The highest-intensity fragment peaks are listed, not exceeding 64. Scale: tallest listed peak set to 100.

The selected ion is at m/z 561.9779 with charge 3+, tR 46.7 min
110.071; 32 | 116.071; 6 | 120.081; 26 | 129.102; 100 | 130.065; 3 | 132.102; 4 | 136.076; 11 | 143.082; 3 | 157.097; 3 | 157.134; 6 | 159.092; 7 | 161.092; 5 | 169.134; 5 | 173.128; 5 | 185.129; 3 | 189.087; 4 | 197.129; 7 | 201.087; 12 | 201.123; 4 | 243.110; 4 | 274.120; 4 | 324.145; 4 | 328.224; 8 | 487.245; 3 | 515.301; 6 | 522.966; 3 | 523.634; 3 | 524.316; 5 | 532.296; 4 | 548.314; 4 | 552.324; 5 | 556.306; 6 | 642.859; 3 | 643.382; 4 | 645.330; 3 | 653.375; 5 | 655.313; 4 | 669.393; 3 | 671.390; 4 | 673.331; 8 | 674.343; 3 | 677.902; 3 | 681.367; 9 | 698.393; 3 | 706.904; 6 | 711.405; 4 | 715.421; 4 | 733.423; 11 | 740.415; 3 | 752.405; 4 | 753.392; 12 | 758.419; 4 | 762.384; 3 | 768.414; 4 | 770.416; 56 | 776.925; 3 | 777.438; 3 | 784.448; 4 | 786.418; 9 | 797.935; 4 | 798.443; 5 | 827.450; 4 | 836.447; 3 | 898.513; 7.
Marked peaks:
mz,ion
159.092,W immonium
201.087,y(2)-18
487.245,b(5)
515.301,internal KSWL
523.634,y(14)^3
552.324,internal PRLGQ
556.306,parent-17^3
642.859,y(11)^2
655.313,b(6)-18
669.393,b(12)^2
673.331,b(6)
681.367,internal PRLGQE
698.393,y(12)-17^2
706.904,y(12)^2
733.423,b(13)^2
752.405,y(7)-18
753.392,y(7)-17
758.419,a(7)
768.414,b(7)-18
770.416,y(7)
786.418,b(7)
797.935,b(14)^2
798.443,b(14)^2 iso1
898.513,y(8)
Best candidate: DGVKSWLKPRLGQEA, high, 99%
Modified residues: none
Monoisotopic mass: 1682.9104 Da
Precursor mass error: +0.9 ppm
Share of listed intensity explained: 38%
Backbone bonds with an ion: 10 of 14
Protein: ATP-citrate synthase (ACLY, P53396)
Organism: Homo sapiens
Observed mass: 1682.912 Da
Stretches of unproven order: G2-V3, P9-G12

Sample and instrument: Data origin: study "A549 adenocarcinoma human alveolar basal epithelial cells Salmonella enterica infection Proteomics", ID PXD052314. Species in the dataset: Escherichia coli and Homo sapiens. Recorded for this sample: strain: A549; material: cells. Digestion enzyme: none used. Setup: Orbitrap Exploris 480, HCD.